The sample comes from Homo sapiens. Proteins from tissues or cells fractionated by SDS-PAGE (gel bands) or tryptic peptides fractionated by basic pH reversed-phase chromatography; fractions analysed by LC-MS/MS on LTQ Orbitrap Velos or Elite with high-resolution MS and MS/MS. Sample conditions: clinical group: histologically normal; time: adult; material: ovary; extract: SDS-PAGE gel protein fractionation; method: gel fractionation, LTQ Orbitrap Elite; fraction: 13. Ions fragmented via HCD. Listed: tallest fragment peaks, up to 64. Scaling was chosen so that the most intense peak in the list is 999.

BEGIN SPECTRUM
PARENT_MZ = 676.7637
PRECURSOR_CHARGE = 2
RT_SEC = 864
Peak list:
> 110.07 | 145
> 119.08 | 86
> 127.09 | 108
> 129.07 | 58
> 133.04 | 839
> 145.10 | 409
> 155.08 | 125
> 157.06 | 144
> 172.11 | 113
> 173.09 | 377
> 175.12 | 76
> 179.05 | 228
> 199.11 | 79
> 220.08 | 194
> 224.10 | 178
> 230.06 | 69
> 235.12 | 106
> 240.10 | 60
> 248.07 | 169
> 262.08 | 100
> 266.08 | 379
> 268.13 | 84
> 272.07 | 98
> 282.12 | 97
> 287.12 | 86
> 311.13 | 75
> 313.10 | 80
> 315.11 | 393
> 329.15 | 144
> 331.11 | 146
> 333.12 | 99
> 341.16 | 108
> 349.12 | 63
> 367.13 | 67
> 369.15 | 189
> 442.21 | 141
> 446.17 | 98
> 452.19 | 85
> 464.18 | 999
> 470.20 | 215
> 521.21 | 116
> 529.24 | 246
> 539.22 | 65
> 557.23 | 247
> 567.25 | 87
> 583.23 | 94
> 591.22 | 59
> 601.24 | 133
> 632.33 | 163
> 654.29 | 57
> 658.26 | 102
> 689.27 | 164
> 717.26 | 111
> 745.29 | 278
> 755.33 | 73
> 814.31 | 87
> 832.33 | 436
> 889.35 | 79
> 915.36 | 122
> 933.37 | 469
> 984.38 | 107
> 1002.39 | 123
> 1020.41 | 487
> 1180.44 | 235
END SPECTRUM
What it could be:
  ATC(cam)STSSGHPTSC(cam) [0.99]
PTMs: carbamidomethylation on C3 and carbamidomethylation on C13; Monoisotopic mass: 1351.5133 Da; Mass error: -0.3 ppm; Explained intensity: 66%; Neutral mass: 1351.513 Da; Stretches of unproven order: A1-T2
Peaks accounted for:
179.05: y1
266.08: y2
367.13: y3
464.18: y4
601.24: y5
658.26: y6
745.29: y7
832.33: y8
933.37: y9
1020.41: y10
1180.44: y11
173.09: b2
333.12: b3
889.35: b9
248.07: y2-H2O
349.12: y3-H2O
446.17: y4-H2O
583.23: y5-H2O
814.31: y8-H2O
915.36: y9-H2O
1002.39: y10-H2O
155.08: b2-H2O
315.11: b3-H2O
145.10: a2
199.11: internal PT
235.12: internal HP
262.08: internal TC(cam)
282.12: internal SGH
369.15: internal SSGH
110.07: imm. H
133.04: imm. C(cam)